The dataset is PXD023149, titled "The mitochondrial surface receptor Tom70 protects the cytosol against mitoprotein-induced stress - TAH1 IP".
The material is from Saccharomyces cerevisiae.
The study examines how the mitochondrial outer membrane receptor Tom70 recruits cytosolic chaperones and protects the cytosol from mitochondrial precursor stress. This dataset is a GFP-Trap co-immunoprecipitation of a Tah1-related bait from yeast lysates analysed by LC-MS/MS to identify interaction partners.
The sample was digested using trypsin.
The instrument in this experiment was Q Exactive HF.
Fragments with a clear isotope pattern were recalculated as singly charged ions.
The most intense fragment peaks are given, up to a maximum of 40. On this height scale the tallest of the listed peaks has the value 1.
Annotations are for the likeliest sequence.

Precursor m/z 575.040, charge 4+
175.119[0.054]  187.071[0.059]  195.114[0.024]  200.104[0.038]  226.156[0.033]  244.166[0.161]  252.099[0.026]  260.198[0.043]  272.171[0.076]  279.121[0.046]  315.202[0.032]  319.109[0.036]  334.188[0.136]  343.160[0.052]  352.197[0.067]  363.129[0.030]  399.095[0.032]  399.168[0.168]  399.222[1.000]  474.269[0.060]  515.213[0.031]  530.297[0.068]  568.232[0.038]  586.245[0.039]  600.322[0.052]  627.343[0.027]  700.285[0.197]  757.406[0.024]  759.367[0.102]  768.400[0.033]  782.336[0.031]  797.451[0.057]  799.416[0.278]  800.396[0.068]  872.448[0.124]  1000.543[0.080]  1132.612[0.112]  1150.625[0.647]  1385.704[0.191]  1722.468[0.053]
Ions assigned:
- 244.166: y2
- 315.202: y3
- 530.297: y5
- 759.367: y7
- 872.448: y8
- 1000.543: y9
- 334.188: y9+++
- 600.322: y11++
- 1385.704: y13
- 799.416: y15++
- 515.213: b5
- 586.245: b6
- 700.285: b7
- 226.156: y2-H2O
- 568.232: b6-H2O
- 782.336: b8-NH3
- 343.160: int LND
- 399.222: int VLGE
Call: DPSQSANVLGEAQKLNDSQAPK, 99%
Modified residues: none
Chemical formula: C95H157N29O37
Matched intensity: 60%
Backbone bonds with an ion: 11 of 21
From protein: Immunoglobulin G-binding protein A (spa, P38507)
Taxon: Staphylococcus aureus
Precursor neutral mass: 2296.131 Da